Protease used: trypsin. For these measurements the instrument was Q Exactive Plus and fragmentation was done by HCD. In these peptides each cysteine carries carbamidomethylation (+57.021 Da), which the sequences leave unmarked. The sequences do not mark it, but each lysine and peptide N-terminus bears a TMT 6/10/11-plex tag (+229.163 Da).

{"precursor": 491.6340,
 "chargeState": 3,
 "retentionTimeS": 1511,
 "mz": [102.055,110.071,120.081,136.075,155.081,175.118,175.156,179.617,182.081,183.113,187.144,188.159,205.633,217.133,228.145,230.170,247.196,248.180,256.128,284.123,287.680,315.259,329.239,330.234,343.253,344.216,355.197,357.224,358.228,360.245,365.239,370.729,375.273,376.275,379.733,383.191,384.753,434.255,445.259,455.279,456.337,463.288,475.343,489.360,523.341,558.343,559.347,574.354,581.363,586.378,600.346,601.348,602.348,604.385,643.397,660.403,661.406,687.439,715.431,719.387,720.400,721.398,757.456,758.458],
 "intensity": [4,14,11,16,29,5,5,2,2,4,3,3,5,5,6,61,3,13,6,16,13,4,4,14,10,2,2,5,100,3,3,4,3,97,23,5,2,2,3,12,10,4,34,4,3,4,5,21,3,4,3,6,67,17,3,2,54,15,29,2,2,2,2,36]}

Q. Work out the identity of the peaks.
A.
- b1, 358.228
- y1, 376.275
- b3, 602.348
- tag ion, 230.170
- y4, 661.406
- y5, 758.458
- y2, 475.343
- internal PG, 155.081
- b4, 715.431
- y5 2+, 379.733
- a3, 574.354
- y3, 604.385
- internal PGE, 284.123
- a4, 687.439
- a1, 330.234
- b2, 455.279
- Imm-F, 120.081
- internal PGEV, 383.191
- Imm-E, 102.055
- y5-H2O 2+, 370.729
- y3-H2O, 586.378
- y4-H2O, 643.397

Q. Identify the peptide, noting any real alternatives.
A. QPFLPGEVK
ID confidence: 99%

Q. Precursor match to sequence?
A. Computed m/z 491.6341, giving -0.2 ppm error.

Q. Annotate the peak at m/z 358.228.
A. m/z 358.228: b1, the first residue (Q), charge 1+.

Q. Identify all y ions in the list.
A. y1, y2, y3, y4 and y5.

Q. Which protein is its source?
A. cyclin-dependent kinase (CDC2L1, A0A8V0ZD40), residues 515 to 523; number of other genes with the same peptide: 1.